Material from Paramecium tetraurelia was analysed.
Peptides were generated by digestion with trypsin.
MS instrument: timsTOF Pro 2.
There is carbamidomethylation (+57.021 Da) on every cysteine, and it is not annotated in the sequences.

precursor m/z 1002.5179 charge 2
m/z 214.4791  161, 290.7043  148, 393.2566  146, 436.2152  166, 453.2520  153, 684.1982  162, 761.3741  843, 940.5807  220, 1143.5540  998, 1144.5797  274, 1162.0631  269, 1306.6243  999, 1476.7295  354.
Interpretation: ALTELGIYPAVDPLDSSSR, 0.90
PTMs: none
Molecular formula: C88H142N22O31
Calculated mass: 2003.0211 Da
Mass error: +0.1 ppm
Matched intensity: 69%
Neutral mass: 2003.021 Da
Ion assignments: 436.2152: y4+, 761.3741: y7+, 1143.5540: y11+, 1306.6243: y12+, 1476.7295: y14+